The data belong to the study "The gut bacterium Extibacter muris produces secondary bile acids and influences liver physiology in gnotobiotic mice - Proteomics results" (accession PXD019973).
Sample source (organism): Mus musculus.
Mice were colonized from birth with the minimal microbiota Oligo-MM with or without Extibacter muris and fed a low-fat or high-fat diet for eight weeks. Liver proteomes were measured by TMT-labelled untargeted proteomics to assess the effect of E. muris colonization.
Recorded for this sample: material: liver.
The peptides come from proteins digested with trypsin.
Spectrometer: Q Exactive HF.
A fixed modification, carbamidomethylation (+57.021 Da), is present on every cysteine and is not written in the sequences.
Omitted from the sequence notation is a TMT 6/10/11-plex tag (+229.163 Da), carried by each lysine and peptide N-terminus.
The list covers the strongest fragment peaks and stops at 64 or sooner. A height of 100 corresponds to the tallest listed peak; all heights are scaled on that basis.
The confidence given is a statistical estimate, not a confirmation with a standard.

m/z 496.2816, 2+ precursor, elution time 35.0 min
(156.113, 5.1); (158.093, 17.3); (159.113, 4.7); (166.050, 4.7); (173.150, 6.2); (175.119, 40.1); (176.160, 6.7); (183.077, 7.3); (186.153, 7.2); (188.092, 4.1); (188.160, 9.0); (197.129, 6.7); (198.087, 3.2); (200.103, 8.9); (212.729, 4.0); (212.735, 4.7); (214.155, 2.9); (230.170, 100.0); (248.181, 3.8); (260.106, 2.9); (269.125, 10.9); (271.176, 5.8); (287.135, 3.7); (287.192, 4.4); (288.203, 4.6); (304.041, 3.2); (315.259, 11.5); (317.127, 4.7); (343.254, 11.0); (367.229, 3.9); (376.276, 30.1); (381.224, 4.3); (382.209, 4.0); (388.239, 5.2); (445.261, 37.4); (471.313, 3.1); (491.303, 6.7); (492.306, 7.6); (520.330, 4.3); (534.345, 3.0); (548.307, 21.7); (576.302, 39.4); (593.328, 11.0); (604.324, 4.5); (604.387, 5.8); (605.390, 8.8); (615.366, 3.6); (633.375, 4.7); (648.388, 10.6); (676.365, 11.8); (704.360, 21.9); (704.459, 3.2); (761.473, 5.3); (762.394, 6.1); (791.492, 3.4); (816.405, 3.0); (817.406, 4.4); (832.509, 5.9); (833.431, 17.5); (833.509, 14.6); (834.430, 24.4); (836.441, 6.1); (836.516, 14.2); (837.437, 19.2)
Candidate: GTGMQIR - highly likely, 95%
Modifications: only the fixed ones
Formula: C38[13C]4H75N12[15N]O12S
Monoisotopic mass: 990.5483 Da
Matched intensity: 46%
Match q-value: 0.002
Source protein: DnaJ homolog subfamily A member 1 (Dnaja1, P63037)
Species: Mus musculus
Order not fixed by the main ion series: none
Interpreted peaks:
mz,ion
158.093,y1-NH3
175.119,y1
230.170,tag ion
271.176,y2-NH3
287.192,b1
288.203,y2
317.127,int GMQ
388.239,b2
445.261,b3
548.307,a4
576.302,b4
604.324,y5
676.365,a5
704.360,b5